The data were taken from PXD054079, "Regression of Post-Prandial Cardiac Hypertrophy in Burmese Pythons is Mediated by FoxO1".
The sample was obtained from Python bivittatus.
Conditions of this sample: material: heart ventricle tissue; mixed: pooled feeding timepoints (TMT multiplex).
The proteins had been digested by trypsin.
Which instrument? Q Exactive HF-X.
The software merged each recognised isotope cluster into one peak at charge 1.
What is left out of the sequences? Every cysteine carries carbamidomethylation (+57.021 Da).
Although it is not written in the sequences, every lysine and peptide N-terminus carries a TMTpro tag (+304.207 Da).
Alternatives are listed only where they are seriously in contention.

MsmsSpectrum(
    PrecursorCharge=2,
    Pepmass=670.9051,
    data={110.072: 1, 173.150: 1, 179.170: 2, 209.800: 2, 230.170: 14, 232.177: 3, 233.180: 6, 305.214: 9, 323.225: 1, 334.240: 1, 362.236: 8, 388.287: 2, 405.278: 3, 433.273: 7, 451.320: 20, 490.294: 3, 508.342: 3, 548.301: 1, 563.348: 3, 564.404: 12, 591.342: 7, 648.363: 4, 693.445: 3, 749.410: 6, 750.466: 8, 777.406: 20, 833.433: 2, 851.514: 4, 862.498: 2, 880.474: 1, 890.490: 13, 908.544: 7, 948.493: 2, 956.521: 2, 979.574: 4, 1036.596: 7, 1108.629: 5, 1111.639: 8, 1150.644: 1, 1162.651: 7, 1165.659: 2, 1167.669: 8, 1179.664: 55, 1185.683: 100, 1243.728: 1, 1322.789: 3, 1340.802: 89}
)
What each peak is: 451.320 y1; 564.404 y2; 693.445 y3; 750.466 y4; 851.514 y5; 908.544 y6; 979.574 y7; 362.236 b1; 433.273 b2; 490.294 b3; 591.342 b4; 648.363 b5; 777.406 b6; 890.490 b7; 334.240 a1; 405.278 a2; 563.348 a4; 749.410 a6; 862.498 a7; 1340.802 parent; 305.214 tag ion
Candidate sequences:
- GAGTGELK 99%
Molecular formula: C46[13C]14H103N11[15N]4O18 | Precursor mass error: -0.0 ppm | Share of listed intensity explained: 49% | Backbone bonds with an ion: 7 of 7 | Protein: Filamin-C (FLNC, A0A9F5IMK9) | Position in protein: 506-513 | Taxon: Python bivittatus